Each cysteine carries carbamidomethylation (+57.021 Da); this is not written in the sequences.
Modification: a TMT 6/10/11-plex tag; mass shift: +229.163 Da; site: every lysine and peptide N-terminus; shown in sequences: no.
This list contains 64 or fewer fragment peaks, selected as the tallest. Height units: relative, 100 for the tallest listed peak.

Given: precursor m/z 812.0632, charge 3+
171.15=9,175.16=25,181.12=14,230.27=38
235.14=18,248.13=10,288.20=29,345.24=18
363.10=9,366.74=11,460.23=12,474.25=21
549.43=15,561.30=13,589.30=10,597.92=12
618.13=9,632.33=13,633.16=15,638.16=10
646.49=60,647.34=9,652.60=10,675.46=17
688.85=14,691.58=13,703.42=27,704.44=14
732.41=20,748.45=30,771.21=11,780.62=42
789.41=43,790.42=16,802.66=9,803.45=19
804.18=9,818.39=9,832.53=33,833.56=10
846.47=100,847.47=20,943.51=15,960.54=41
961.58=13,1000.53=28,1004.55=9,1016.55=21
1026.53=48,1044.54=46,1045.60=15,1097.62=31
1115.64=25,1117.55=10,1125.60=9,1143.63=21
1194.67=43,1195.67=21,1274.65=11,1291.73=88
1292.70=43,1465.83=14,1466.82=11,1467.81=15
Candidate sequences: {"DESGGGGGPTVPPHQEAASGELR": "99%"}
Elemental formula: C98[13C]4H161N30[15N]O38
Precursor mass error: -1.9 ppm
Intensity explained: 68%
Backbone bonds with an ion: 16 of 22
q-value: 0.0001
Neutral mass: 2433.168 Da
Stretches of unproven order: E2-G5, A18-E21
Annotation: y(1) (175.16), y(2) (288.20), b(1) (345.24), y(4) or b(2) (474.25), y(10)^2+ or y(16)^3+ (549.43), b(3) or y(5) (561.30), y(11)^2+ (597.92), y(6) (632.33), y(12)^2+ (646.49), b(5) (675.46), y(7) (703.42), b(6) (732.41), b(7) (789.41), b(7) 13C (790.42), y(8) (832.53), y(8) 13C (833.56), b(8) (846.47), b(8) 13C (847.47), b(9) (943.51), y(9) (960.54), y(9) 13C (961.58), b(20)-18^2+ (1000.53), a(10) (1016.55), b(10)-18 (1026.53), b(10) (1044.54), y(10) (1097.62), b(11)-18 (1125.60), b(11) (1143.63), y(11) (1194.67), y(11) 13C (1195.67), y(12)-17 (1274.65), y(12) (1291.73), y(12) 13C (1292.70)

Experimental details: Sampled organism(s): Homo sapiens. Protein cleavage by trypsin. The peptide ions were fragmented by HCD; the mass spectrometer was Orbitrap Fusion. Fragment tolerance: 0.5 m/z.